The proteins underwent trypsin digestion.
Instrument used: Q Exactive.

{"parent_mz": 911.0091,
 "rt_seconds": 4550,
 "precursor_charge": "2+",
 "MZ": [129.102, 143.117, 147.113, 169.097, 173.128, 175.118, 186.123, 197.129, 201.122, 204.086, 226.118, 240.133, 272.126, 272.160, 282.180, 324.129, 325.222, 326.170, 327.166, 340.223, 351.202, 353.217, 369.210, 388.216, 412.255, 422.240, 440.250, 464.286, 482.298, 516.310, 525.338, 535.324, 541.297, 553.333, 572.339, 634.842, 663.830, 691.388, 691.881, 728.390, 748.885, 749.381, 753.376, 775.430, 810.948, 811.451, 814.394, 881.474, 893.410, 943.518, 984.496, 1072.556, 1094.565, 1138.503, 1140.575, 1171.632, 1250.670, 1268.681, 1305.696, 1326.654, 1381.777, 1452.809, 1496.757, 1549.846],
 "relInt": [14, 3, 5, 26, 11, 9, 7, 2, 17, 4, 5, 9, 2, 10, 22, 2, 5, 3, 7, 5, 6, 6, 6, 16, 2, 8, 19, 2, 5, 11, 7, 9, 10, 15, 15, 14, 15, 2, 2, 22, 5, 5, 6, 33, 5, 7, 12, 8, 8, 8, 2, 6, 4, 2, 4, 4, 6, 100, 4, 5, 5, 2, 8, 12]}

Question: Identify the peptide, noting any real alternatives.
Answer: SLAPALPVESKPDKPSGK
Confidence: confident

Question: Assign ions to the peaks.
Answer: 129.10 = y(1)-H2O | 147.11 = y(1) | 169.10 = internal-AP | 173.13 = a(2) | 186.12 = y(2)-H2O | 197.13 = internal-PV | 201.12 = b(2) | 240.13 = internal-APA | 272.16 = b(3) | 282.18 = internal-LAP | 326.17 = internal-PVE | 351.20 = b(4)-H2O | 353.22 = internal-LAPA | 369.21 = b(4) | 388.22 = y(4) | 412.26 = a(5) | 422.24 = b(5)-H2O | 440.25 = b(5) | 516.31 = y(5) | 525.34 = a(6) | 535.32 = b(6)-H2O | 541.30 = internal-PVESK | 553.33 = b(6) | 634.84 = y(12)²⁺ | 691.39 = y(13)²⁺ | 728.39 = y(7) | 775.43 = y(15)²⁺ | 810.95 = y(16)²⁺ | 811.45 = y(16)²⁺+i | 943.52 = y(9) | 1072.56 = y(10) | 1171.63 = y(11) | 1250.67 = y(12)-H2O | 1268.68 = y(12) | 1305.70 = b(13) | 1381.78 = y(13) | 1452.81 = y(14) | 1549.85 = y(15)

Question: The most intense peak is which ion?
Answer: m/z 1268.681 is y(12): the last 12 residues (PVESKPDKPSGK), charge 1+.

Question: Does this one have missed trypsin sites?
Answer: None were missed.

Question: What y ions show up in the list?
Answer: y1, y4, y5, y7, y9, y10, y11, y12, y13, y14, y15 and y16.

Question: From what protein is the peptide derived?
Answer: Calpastatin (CAST, F6WXA7, Macaca mulatta), residues 225 to 242; the same sequence is also encoded elsewhere (other genes: 1).